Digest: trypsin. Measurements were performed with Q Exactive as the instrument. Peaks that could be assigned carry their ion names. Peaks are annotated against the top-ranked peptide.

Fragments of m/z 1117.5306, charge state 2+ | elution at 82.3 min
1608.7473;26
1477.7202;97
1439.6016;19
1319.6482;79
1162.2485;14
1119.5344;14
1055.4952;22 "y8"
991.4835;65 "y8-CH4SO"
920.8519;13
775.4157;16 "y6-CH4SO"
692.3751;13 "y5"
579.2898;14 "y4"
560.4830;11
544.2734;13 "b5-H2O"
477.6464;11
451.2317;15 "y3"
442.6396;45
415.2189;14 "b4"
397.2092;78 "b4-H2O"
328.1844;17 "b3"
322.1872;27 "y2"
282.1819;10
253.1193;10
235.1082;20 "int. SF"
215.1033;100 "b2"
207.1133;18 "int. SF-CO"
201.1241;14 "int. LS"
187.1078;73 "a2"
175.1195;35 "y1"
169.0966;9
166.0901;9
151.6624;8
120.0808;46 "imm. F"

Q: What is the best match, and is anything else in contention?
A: DVLSFMSASLQSEM[Oxidation]LQEFR
Match confidence: good

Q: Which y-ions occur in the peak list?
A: y1, y2, y3, y4, y5 and y8.

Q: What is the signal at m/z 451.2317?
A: The peak at m/z 451.2317 is the ion y3, which here means the last 3 residues (EFR), charge 1+.

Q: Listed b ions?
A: b2, b3 and b4.

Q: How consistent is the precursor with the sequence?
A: The theoretical m/z is 1117.5270, which gives an error of +3.2 ppm.